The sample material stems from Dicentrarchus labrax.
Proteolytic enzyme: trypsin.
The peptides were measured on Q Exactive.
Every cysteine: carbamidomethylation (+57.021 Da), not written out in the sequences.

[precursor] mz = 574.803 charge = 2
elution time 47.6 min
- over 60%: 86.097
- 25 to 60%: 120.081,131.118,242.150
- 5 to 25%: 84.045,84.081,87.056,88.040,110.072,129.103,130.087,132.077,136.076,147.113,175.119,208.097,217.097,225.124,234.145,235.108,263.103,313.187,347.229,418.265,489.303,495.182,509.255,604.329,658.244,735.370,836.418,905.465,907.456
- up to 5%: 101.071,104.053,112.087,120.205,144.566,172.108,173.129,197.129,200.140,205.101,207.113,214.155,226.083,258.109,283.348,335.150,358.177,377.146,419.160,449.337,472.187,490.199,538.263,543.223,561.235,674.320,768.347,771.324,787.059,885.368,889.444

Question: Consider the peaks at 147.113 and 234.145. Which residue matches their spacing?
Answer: Gap 87.032: serine (S), residue mass 87.032.

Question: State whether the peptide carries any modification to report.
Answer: No, nothing to report.

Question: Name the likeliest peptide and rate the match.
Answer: LQATMDAALSK 99%

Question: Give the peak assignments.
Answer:
- y1, 147.113
- y2, 234.145
- y3, 347.229
- y4, 418.265
- y5, 489.303
- y6, 604.329
- y7, 735.370
- y8, 836.418
- y9, 907.456
- b2, 242.150
- b3, 313.187
- y1-H2O, 129.103
- y1-NH3, 130.087
- y9-H2O, 889.444
- y10-H2O++, 509.255
- b2-NH3, 225.124
- a2, 214.155
- internal DAA, 258.109
- internal ATMD, 419.160
- imm Q-NH3, 84.045
- imm K-NH3, 84.081
- imm L/I, 86.097
- imm D, 88.040
- imm Q, 101.071
- imm M, 104.053